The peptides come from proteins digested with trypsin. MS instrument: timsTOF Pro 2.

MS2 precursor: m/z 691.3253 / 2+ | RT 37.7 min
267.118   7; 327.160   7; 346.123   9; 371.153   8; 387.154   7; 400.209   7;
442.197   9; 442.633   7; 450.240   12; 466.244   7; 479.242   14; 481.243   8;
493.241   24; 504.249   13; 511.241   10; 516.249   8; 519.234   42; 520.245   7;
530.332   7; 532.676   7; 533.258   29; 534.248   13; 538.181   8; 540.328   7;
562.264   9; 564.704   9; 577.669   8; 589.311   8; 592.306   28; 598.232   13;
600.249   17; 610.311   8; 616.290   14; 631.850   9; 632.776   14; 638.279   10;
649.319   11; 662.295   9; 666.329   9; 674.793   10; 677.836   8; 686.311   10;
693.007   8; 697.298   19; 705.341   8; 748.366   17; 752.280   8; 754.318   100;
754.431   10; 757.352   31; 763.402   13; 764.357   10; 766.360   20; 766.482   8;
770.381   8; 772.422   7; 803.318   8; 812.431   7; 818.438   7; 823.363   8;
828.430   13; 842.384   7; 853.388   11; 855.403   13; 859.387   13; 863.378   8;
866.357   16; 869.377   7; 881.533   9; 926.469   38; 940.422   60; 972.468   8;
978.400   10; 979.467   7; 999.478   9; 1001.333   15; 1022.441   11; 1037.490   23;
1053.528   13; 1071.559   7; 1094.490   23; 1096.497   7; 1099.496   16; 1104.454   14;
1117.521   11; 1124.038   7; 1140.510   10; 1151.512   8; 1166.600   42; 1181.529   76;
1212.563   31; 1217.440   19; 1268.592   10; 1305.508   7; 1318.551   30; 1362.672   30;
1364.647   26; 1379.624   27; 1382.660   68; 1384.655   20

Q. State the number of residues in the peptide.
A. 13 residues.

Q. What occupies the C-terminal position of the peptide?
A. Arginine, R.

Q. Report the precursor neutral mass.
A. The m/z less the proton mass (1.00728), all multiplied by 2, is 1380.636 Da.

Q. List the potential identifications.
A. SISGPSVGVM[Oxidation]EM[Oxidation]R
Estimated probability: 99%

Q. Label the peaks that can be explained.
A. 598.232 [y4], 697.298 [y5], 754.318 [y6], 853.388 [y7], 940.422 [y8], 519.234 [y9(2+)], 1094.490 [y10], 1181.529 [y11], 1117.521 [y11-CH4SO], 327.160 [b4-H2O], 511.241 [b6-H2O], 610.311 [b7-H2O]

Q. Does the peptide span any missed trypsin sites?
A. Missed sites: 0.

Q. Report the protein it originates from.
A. Nucleoporin NUP35 (NUP35, Q8NFH5), residues 53 to 65.

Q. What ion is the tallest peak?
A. The signal at m/z 754.318 is annotated y6: the last 6 residues (GVMEMR), charge 1+.

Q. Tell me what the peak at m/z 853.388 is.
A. You are looking at y7 at m/z 853.388, which corresponds to the last 7 residues (VGVMEMR), charge 1+.